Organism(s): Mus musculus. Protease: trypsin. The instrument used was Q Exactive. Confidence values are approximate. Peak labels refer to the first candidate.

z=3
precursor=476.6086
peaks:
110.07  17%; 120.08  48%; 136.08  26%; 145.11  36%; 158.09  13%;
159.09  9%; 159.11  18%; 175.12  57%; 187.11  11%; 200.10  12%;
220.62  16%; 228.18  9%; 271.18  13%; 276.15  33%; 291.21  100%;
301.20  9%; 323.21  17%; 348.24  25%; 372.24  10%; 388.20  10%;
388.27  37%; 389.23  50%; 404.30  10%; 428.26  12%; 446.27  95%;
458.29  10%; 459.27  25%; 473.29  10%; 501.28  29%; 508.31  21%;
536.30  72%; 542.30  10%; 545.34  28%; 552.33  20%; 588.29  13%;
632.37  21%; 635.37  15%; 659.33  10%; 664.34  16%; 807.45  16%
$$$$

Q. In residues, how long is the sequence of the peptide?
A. Number of residues: 10.

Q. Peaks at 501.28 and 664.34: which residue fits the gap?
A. The residue mass of tyrosine (Y) is 163.06, which matches the gap of 163.06.

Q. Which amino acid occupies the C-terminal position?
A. Lysine [K].

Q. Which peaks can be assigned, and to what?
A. 291.21 y_1; 348.24 y_2; 552.33 y_4; 388.20 b_2; 501.28 b_3; 664.34 b_4; 473.29 a_3; 120.08 immonium F; 136.08 immonium Y; 145.11 intact tag

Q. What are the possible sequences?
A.
  [iTRAQ4plex]-ENLYLVGFGK[iTRAQ4plex] | 99%

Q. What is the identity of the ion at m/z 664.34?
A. What appears at m/z 664.34 is b_4, namely the first 4 residues (ENLY), charge 1+.

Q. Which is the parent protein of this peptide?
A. Glycerate kinase (Glyctk, Q8QZY2), residues 79 to 88.